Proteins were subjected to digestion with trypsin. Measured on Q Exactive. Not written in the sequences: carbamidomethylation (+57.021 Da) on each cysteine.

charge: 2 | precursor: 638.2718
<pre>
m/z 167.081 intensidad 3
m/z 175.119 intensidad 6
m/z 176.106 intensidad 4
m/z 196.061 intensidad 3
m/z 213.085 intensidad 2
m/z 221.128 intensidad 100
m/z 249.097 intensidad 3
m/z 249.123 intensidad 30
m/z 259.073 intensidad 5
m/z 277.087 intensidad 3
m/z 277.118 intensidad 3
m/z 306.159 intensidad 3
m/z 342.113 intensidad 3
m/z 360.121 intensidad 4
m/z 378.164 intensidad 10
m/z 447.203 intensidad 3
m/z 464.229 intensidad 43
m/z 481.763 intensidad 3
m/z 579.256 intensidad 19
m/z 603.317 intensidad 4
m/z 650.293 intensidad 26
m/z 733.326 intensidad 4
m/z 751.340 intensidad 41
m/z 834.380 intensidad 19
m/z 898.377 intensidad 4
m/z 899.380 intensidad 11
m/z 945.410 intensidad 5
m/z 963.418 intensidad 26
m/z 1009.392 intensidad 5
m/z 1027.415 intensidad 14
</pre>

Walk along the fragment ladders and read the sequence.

Precursor m/z 638.2718, charge 2+, neutral mass 1274.529 Da.

The y series is read from the C-terminus and starts from water plus a proton (19.018):
y1 175.119: +156.101 = R
y2 306.159: +131.040 = M
y4 464.229: +158.070 = tentatively A + S, or G + T, order unknown
y5 579.256: +115.027 = D
y6 650.293: +71.037 = A
y7 751.340: +101.047 = T
y8 898.377: +147.037 = M(+15.99)
y9 1027.415: +129.038 = E
Last y ion to whole peptide (MH+): 248.12 = tentatively F + T, order unknown

b ions, from the N-terminus, starting at a proton (1.007):
b2 249.123: +248.116 = tentatively F + T, order unknown
b3 378.164: +129.041 = E

That gives <248.116>EM[Oxidation]TAD<158.070>MR; these steps do not settle the rest.

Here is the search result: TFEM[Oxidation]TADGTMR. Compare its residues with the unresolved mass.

TF weighs 248.116, for the gap of 248.116.
GT weighs 158.069, for the gap of 158.070.
Its calculated mass is 1274.527 Da, and the precursor gives 1274.529.

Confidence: 0.99
Labelled peaks:
- a2, 221.128
- y4, 464.229
- y7, 751.340
- b2, 249.123
- y9-64, 963.418
- y6, 650.293
- y8-64, 834.380
- y5, 579.256
- y9, 1027.415
- b3, 378.164
- y1, 175.119
- EM[Oxidation]-18 internal, 259.073
- y8, 898.377
- y7-18, 733.326
- y4-17, 447.203
- FE internal, 277.118
- y2, 306.159
- EM[Oxidation] internal, 277.087